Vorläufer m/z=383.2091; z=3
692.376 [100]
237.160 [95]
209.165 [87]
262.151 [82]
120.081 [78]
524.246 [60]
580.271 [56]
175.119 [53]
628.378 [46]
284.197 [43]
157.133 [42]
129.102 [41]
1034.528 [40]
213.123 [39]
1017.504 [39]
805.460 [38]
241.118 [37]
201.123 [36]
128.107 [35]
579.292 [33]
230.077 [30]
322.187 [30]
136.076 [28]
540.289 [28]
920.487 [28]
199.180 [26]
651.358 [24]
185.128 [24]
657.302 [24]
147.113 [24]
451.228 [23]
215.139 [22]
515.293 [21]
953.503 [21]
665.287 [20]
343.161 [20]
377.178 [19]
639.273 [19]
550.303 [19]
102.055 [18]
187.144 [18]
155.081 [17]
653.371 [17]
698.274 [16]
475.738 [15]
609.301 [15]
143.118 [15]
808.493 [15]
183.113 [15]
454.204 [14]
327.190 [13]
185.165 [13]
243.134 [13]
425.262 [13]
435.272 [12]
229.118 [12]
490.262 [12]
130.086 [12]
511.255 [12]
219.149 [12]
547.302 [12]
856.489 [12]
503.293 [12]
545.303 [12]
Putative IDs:
* LNDILEM[Oxidation]KR (strong)
PTMs: oxidation on M7
Chemical formula: C48H86N14O16S
Theoretical neutral mass: 1146.6067 Da
Precursor error: -1.1 ppm
Intensity explained: 24%
Cleavages seen: 6 of 8
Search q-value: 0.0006
Precursor neutral mass: 1146.605 Da
Order not shown by the fragments: E6-K8
Ion assignments:
mz,ion
102.055,immonium E
175.119,y1+
343.161,b3+
515.293,y4-CH4SO+
579.292,y4+
628.378,y5-CH4SO+
692.376,y5+
805.460,y6+
856.489,y7-CH4SO+
920.487,y7+
1017.504,y8-NH3+
1034.528,y8+

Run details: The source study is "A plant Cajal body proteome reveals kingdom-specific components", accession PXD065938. The sample was taken from Nicotiana benthamiana. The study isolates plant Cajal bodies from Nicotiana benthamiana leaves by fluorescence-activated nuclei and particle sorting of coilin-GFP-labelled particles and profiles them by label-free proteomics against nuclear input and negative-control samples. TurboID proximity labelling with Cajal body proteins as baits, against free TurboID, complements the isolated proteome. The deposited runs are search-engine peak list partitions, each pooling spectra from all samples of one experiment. Experimental condition: material: leaf nuclear fractions and isolated Cajal bodies; extract: fluorescence-activated sorted nuclei and particles, crosslink reversed; method: label-free, Orbitrap Exploris 480, top20 HCD; pooled peak list. The protease used was trypsin. The peak lists were processed by MaxQuant, which moves fragments of known charge to their 1+ m/z.